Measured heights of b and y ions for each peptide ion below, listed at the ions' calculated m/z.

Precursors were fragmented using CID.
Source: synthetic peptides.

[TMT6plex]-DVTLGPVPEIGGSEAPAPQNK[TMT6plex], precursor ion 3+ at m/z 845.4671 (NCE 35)
345.1971  40 (b(1)+)
358.2186  160 (y(4)++)
376.2757  80 (y(1)+)
442.2636  240 (y(6)++)
444.2656  50 (b(2)+)
477.7821  110 (y(7)++)
490.3187  50 (y(2)+)
542.3034  20 (y(8)++)
545.3132  50 (b(3)+)
585.8195  10 (y(9)++)
614.3302  30 (y(10)++)
618.3773  50 (y(3)+)
642.8409  30 (y(11)++)
658.3973  180 (b(4)+)
699.3829  30 (y(12)++)
715.4188  390 (b(5)+)
763.9042  20 (y(13)++)
786.4671  50 (y(5)+)
812.4716  290 (b(6)+)
861.9648  10 (y(15)++)
883.5199  1000 (y(6)+)
910.4912  120 (y(16)++)
911.5400  810 (b(7)+)
939.0020  40 (y(17)++)
954.5570  180 (y(7)+)
995.5439  60 (y(18)++)
1008.5927  10 (b(8)+)
1046.0679  20 (y(19)++)
1083.5996  30 (y(8)+)
1095.6021  40 (y(20)++)
1137.6353  80 (b(9)+)
1170.6316  20 (y(9)+)
1250.7194  90 (b(10)+)
1284.6746  20 (y(11)+)
1307.7408  30 (b(11)+)
1364.7623  10 (b(12)+)
1580.8369  30 (b(14)+)
1651.8740  70 (b(15)+)

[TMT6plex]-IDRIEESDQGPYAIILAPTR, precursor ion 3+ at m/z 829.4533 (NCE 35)
307.6948  10 (b(3)++)
343.2543  20 (b(1)+)
373.2194  50 (y(3)+)
428.7581  70 (b(5)++)
444.2565  110 (y(4)+)
458.2812  80 (b(2)+)
493.2794  50 (b(6)++)
536.7955  40 (b(7)++)
557.3406  170 (y(5)+)
586.3453  30 (y(11)++)
594.3089  1000 (b(8)++)
614.3823  20 (b(3)+)
650.3746  20 (y(12)++)
658.3382  160 (b(9)++)
670.4246  260 (y(6)+)
686.8489  120 (b(10)++)
707.8881  20 (y(13)++)
727.4664  50 (b(4)+)
735.3753  100 (b(11)++)
751.4041  10 (y(14)++)
783.5087  210 (y(7)+)
815.9254  80 (y(15)++)
816.9070  80 (b(12)++)
852.4255  400 (b(13)++)
854.5458  140 (y(8)+)
856.5090  30 (b(5)+)
908.9676  360 (b(14)++)
965.5096  210 (b(15)++)
985.5516  20 (b(6)+)
1015.0393  50 (y(18)++)
1017.6091  50 (y(9)+)
1022.0516  150 (b(16)++)
1057.5702  60 (b(17)++)
1072.5836  40 (b(7)+)
1114.6619  110 (y(10)+)
1156.6204  40 (b(19)++)
1171.6833  90 (y(11)+)
1187.6106  70 (b(8)+)
1299.7419  240 (y(12)+)
1315.6691  40 (b(9)+)
1372.6906  40 (b(10)+)
1501.8009  30 (y(14)+)

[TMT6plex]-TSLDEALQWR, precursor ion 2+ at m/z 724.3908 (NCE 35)
331.2179  87 (b(1)+)
361.1983  43 (y(2)+)
418.2499  87 (b(2)+)
489.2568  43 (y(3)+)
531.3340  87 (b(3)+)
559.2855  22 (y(9)++)
602.3409  76 (y(4)+)
646.3609  1000 (b(4)+)
673.3780  391 (y(5)+)
775.4035  326 (b(5)+)
802.4206  957 (y(6)+)
846.4406  337 (b(6)+)
917.4476  141 (y(7)+)
959.5247  228 (b(7)+)
1030.5316  87 (y(8)+)
1087.5833  293 (b(8)+)
1117.5636  207 (y(9)+)
1273.6626  87 (b(9)+)

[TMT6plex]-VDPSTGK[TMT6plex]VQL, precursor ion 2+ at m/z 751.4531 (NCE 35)
329.2386  100 (b(1)+)
444.2656  940 (b(2)+)
529.8240  10 (y(8)++)
572.3423  110 (b(7)++)
621.8765  180 (b(8)++)
628.3503  10 (b(4)+)
685.9058  290 (b(9)++)
716.4868  20 (y(4)+)
729.3980  50 (b(5)+)
773.5082  40 (y(5)+)
874.5559  30 (y(6)+)
961.5880  20 (y(7)+)
1058.6407  1000 (y(8)+)
1173.6677  100 (y(9)+)

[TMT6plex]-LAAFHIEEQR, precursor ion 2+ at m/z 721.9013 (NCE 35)
303.1775  533 (y(2)+)
343.2543  467 (b(1)+)
385.2315  133 (b(5)++)
406.2065  67 (y(6)++)
414.2914  500 (b(2)+)
432.2201  267 (y(3)+)
441.7736  233 (b(6)++)
479.7407  33 (y(7)++)
485.3285  500 (b(3)+)
506.2949  267 (b(7)++)
515.2593  233 (y(8)++)
550.7778  733 (y(9)++)
561.2627  367 (y(4)+)
570.8162  233 (b(8)++)
632.3969  633 (b(4)+)
634.8455  400 (b(9)++)
674.3468  833 (y(5)+)
769.4558  367 (b(5)+)
811.4057  333 (y(6)+)
882.5399  300 (b(6)+)
958.4741  333 (y(7)+)
1011.5825  400 (b(7)+)
1029.5112  333 (y(8)+)
1100.5483  1000 (y(9)+)
1140.6251  533 (b(8)+)
1268.6836  233 (b(9)+)

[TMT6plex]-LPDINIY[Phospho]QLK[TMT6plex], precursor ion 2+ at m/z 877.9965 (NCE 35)
343.2543  490 (b(1)+)
376.2757  180 (y(1)+)
440.3070  30 (b(2)+)
489.3598  100 (y(2)+)
555.3340  920 (b(3)+)
600.8332  30 (y(7)++)
617.4184  60 (y(3)+)
668.4180  230 (b(4)+)
706.8730  220 (y(9)++)
782.4610  150 (b(5)+)
860.4481  200 (y(4)+)
895.5450  80 (b(6)+)
973.5321  160 (y(5)+)
1087.5751  370 (y(6)+)
1138.5747  40 (b(7)+)
1200.6591  820 (y(7)+)
1266.6333  60 (b(8)+)
1315.6860  110 (y(8)+)
1379.7173  130 (b(9)+)
1412.7388  1000 (y(9)+)

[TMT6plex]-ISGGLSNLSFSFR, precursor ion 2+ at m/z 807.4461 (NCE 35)
322.1874  30 (y(2)+)
343.2543  340 (b(1)+)
409.2194  30 (y(3)+)
430.2863  180 (b(2)+)
487.3078  130 (b(3)+)
544.3292  210 (b(4)+)
556.2878  90 (y(4)+)
592.8066  10 (y(11)++)
643.3198  170 (y(5)+)
657.4133  260 (b(5)+)
744.4453  160 (b(6)+)
756.4039  110 (y(6)+)
858.4882  300 (b(7)+)
870.4468  100 (y(7)+)
957.4789  240 (y(8)+)
971.5723  260 (b(8)+)
1058.6044  180 (b(9)+)
1070.5629  80 (y(9)+)
1127.5844  120 (y(10)+)
1184.6058  290 (y(11)+)
1205.6727  110 (b(10)+)
1271.6378  1000 (y(12)+)
1292.7048  80 (b(11)+)
1439.7732  100 (b(12)+)

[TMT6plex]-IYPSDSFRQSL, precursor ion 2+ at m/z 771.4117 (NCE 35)
343.2543  360 (b(1)+)
503.2936  20 (y(4)+)
506.3176  410 (b(2)+)
518.7565  20 (y(9)++)
598.3191  310 (b(8)++)
600.2882  20 (y(10)++)
603.3704  10 (b(3)+)
650.3621  20 (y(5)+)
662.3484  80 (b(9)++)
690.4024  40 (b(4)+)
705.8644  140 (b(10)++)
737.3940  1000 (y(6)+)
805.4293  800 (b(5)+)
852.4210  30 (y(7)+)
892.4614  70 (b(6)+)
939.4531  30 (y(8)+)
1036.5059  580 (y(9)+)
1039.5298  70 (b(7)+)
1195.6309  10 (b(8)+)
1199.5691  420 (y(10)+)

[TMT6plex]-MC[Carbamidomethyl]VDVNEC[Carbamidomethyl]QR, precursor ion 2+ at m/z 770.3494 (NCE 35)
361.2107  80 (b(1)+)
463.2082  190 (y(3)+)
521.2413  120 (b(2)+)
592.2508  60 (y(4)+)
620.3098  90 (b(3)+)
706.2937  100 (y(5)+)
735.3367  1000 (b(4)+)
805.3621  900 (y(6)+)
834.4051  170 (b(5)+)
920.3890  160 (y(7)+)
948.4481  100 (b(6)+)
1019.4575  90 (y(8)+)
1077.4906  260 (b(7)+)
1179.4882  200 (y(9)+)
1237.5212  60 (b(8)+)
1365.5798  70 (b(9)+)

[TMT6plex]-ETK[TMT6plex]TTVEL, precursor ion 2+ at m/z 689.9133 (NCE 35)
359.2128  20 (b(1)+)
460.2605  70 (b(2)+)
510.8105  340 (y(7)++)
559.8447  520 (b(6)++)
624.3660  1000 (b(7)++)
817.5184  10 (b(3)+)
918.5660  20 (b(4)+)
919.5662  80 (y(6)+)
1019.6137  20 (b(5)+)
1020.6138  40 (y(7)+)
1118.6821  20 (b(6)+)

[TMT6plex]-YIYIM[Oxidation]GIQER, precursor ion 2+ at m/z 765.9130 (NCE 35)
301.6665  40 (y(5)++)
304.1616  20 (y(2)+)
393.2336  960 (b(1)+)
432.2201  150 (y(3)+)
506.3176  1000 (b(2)+)
513.2579  30 (y(8)++)
545.3042  60 (y(4)+)
569.7999  40 (y(9)++)
602.3256  570 (y(5)+)
669.3809  620 (b(3)+)
749.3610  230 (y(6)+)
782.4650  490 (b(4)+)
862.4451  250 (y(7)+)
929.5004  450 (b(5)+)
986.5219  150 (b(6)+)
1025.5084  890 (y(8)+)
1099.6060  390 (b(7)+)
1138.5925  750 (y(9)+)
1227.6646  140 (b(8)+)
1356.7070  560 (b(9)+)